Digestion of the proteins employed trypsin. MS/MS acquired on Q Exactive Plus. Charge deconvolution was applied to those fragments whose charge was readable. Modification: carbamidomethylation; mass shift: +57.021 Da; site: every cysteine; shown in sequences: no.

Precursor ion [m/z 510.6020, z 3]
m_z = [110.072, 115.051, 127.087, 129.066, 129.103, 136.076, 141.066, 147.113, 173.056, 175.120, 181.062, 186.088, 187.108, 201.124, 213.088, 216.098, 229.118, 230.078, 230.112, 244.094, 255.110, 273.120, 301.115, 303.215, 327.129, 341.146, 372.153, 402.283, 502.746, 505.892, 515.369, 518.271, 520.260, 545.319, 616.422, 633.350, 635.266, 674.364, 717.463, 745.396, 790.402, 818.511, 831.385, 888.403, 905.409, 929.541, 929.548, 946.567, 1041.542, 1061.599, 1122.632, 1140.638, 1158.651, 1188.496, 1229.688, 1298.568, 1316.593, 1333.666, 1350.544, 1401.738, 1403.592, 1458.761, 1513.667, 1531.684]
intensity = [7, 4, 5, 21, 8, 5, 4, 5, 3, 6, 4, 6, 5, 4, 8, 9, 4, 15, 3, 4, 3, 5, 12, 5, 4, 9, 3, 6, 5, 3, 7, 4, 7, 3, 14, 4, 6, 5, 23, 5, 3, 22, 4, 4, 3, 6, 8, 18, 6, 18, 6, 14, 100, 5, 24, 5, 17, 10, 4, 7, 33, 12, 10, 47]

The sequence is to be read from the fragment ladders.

With a charge of 3+, the precursor at m/z 510.6020 amounts to 1528.784 Da as a neutral molecule.

y-ion series, C-terminus onward, starting at 19.018 (water plus a proton):
y1 147.113: +128.095 = K
y2 303.215: +156.102 = R
y3 402.283: +99.068 = V
y4 515.369: +113.086 = L/I
y5 616.422: +101.053 = T
y6 717.463: +101.041 = T
y7 818.511: +101.048 = T
y8 946.567: +128.056 = Q
y9 1061.599: +115.032 = D
y10 1158.651: +97.052 = P
y11 1229.688: +71.037 = A
y13 1401.738: +172.050 = possibly D + G
y14 1458.761: +57.023 = G
Whole peptide (MH+) minus the last y ion: 71.03 = A

b-ion ladder, read starting at the N-terminus, from a single proton (1.007):
b(n) 129.066: +128.059 = possibly Q, or A + G
b(n) 186.088: +57.022 = G
b(n) 301.115: +115.027 = D
b(n) 372.153: +71.038 = A

The match is AGGDAPDQTTTIVRK (calculated mass 1528.785 Da). The masses do not tell L from I, so that choice is not read from the ladders.

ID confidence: 99%
Assigned peaks: 115.051 -> int(GG), 129.066 -> b2, 129.103 -> y1-H2O, 147.113 -> y1, 173.056 -> int(GD), 186.088 -> b3, 213.088 -> int(PD), 216.098 -> int(DQ-CO), 230.078 -> int(GGD), 230.112 -> int(QT), 244.094 -> int(DQ), 273.120 -> a4, 301.115 -> b4, 303.215 -> y2, 341.146 -> int(PDQ), 372.153 -> b5, 402.283 -> y3, 515.369 -> y4, 616.422 -> y5, 717.463 -> y6, 818.511 -> y7, 929.541 -> y8-NH3, 946.567 -> y8, 1061.599 -> y9, 1140.638 -> y10-H2O, 1158.651 -> y10, 1229.688 -> y11, 1401.738 -> y13, 1458.761 -> y14